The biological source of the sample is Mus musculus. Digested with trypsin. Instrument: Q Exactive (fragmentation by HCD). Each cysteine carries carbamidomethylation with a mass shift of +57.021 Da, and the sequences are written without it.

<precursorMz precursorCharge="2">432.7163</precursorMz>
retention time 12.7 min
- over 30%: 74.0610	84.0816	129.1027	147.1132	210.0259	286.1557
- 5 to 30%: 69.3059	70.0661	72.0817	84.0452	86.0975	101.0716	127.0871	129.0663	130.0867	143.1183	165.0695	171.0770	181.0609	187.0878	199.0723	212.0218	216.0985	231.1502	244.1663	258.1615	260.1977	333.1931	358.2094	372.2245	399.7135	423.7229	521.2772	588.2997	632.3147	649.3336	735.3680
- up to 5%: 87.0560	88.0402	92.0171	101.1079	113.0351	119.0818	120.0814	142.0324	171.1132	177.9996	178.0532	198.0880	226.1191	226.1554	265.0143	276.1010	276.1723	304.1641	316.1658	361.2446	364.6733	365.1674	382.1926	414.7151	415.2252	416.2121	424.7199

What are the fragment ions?
147.1132 = y1 +K; 260.1977 = y2 +L; 361.2446 = y3 +T; 521.2772 = y4 +C; 649.3336 = y5 +Q; 382.1926 = y6 2+ +N; 216.0985 = b2 +TN; 129.1027 = y1-H2O; 130.0867 = y1-NH3; 632.3147 = y5-NH3; 198.0880 = b2-H2O; 199.0723 = b2-NH3; 74.0610 = a1; 316.1658 = a3; 84.0452 = imm Q-NH3; 84.0816 = imm K-NH3; 86.0975 = imm L/I; 87.0560 = imm N; 101.0716 = imm Q; 101.1079 = imm K

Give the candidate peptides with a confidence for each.
  TNQCTLK (99%)

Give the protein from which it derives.
Apolipoprotein B-100 (Apob, E9Q414), residues 94 to 100.

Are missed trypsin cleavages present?
No.

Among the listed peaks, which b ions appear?
b2.